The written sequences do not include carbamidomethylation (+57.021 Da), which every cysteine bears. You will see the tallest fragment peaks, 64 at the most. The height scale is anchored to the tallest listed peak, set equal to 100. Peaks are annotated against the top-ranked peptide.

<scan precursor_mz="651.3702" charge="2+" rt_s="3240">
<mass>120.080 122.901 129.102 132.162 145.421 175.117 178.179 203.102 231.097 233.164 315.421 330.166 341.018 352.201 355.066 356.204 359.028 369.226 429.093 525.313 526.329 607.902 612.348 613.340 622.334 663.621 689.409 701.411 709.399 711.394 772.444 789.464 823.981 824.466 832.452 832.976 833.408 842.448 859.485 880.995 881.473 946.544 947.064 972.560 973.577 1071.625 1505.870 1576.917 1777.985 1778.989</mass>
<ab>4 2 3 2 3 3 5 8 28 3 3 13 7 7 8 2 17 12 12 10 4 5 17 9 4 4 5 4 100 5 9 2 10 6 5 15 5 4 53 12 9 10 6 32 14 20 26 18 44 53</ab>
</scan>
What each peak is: [(175.12, "y1"), (772.44, "y6"), (859.49, "y7"), (972.56, "y8"), (1071.63, "y9"), (231.10, "b2"), (330.17, "b3"), (842.45, "y7-NH3"), (203.10, "a2")]
Hits:
1. TEVLSEEIILR (prob. 99%)
Chemical formula: C57H100N14O20 | Error: +1.5 ppm | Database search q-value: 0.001 | Protein match: Protein krasavietz (kra, Q9VNE2) | Location: 370-380 | Observed mass: 1300.726 Da | Order not shown by the fragments: T1-E2, E6-L10

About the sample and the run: The material is from Drosophila melanogaster. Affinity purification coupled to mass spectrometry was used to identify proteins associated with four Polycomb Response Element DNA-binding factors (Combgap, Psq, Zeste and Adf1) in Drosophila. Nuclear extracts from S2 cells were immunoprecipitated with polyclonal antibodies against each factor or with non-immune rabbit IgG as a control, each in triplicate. Recorded for this sample: strain: S2 cells; material: nuclear extract; extract: immunoprecipitation eluate. Digestion was done with trypsin. Recorded on Orbitrap Fusion Lumos.